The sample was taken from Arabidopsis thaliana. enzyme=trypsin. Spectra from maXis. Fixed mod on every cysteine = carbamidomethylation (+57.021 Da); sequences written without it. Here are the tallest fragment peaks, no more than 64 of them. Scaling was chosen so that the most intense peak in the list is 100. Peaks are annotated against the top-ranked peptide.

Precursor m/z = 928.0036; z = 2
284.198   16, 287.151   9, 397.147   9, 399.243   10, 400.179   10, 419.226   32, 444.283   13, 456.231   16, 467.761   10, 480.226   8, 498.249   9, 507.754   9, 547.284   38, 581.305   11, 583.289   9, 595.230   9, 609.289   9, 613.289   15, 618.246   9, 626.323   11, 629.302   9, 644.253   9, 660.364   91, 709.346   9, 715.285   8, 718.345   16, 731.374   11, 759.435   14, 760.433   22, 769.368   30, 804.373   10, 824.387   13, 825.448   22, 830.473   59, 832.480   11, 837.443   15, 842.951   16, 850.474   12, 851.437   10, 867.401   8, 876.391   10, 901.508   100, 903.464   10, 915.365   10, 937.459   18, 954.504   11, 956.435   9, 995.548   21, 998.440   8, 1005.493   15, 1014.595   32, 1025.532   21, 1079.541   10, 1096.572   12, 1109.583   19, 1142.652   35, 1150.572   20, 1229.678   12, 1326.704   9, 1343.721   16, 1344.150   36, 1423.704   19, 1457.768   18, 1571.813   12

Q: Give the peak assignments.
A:
284.198  b3
419.226  y4
547.284  y5
626.323  b6
660.364  y6
759.435  y7
824.387  b8-17
830.473  y8
842.951  y16^2
901.508  y9
954.504  b9
1014.595  y10
1025.532  b10
1079.541  b11-17
1096.572  b11
1142.652  y11
1229.678  y12
1326.704  y13-17
1343.721  y13
1457.768  y14
1571.813  y15

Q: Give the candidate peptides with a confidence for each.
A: AVINNNSQLAAVLQNSAK
P(correct): 0.99
Next best: nothing close